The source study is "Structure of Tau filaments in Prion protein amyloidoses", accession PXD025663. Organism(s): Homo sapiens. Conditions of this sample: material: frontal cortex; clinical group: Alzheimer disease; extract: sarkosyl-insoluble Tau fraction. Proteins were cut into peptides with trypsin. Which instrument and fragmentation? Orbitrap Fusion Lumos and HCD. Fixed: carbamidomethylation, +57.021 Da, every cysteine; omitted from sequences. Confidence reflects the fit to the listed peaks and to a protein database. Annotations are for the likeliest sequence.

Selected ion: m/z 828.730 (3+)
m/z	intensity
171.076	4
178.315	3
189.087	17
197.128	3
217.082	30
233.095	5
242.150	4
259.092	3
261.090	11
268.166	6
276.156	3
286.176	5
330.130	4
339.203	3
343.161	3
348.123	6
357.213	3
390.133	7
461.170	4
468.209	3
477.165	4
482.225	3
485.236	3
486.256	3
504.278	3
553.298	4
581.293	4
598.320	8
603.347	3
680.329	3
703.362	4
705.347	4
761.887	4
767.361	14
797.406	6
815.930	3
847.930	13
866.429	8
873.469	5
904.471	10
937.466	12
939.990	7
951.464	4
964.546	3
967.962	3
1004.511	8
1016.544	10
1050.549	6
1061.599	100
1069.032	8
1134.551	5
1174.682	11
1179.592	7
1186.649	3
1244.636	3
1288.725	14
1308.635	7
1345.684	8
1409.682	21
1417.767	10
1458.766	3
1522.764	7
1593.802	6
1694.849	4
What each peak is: y(2) at 276.16, y(5) at 680.33, y(6) at 767.36, y(7) at 866.43, y(8) at 937.47, y(9) at 1050.55, y(10) at 1179.59, y(11) at 1308.64, y(12) at 1409.68, y(12)^2+ at 705.35, y(13) at 1522.76, y(13)^2+ at 761.89, y(14) at 1593.80, y(14)^2+ at 797.41, y(15) at 1694.85, y(15)^2+ at 847.93, y(16)^2+ at 904.47, y(17)^2+ at 939.99, y(18)^2+ at 1004.51, y(19)^2+ at 1069.03, y(20)^2+ at 1134.55, b(2) at 217.08, b(3) at 348.12, b(4) at 477.17, y(6)-CH4SO at 703.36, y(8)-CH4SO at 873.47, y(10)-H2O^2+ at 581.29, y(11)-CH4SO at 1244.64, y(12)-CH4SO at 1345.68, y(13)-CH4SO at 1458.77, y(15)-CH4SO^2+ at 815.93, a(2) at 189.09, int. EM-CO at 233.10, int. EE at 259.09, int. EM at 261.09, int. ALT-H2O at 268.17, int. ALT at 286.18, int. EEA at 330.13, int. ALTA at 357.21, int. EME at 390.13, int. MEEA at 461.17
First choice: SEMEEALTAITEELAVSM[Oxidation]KEEK, probability 99%
Explained intensity: 59% | Backbone bonds with an ion: 17 of 21 | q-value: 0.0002 | Species: Homo sapiens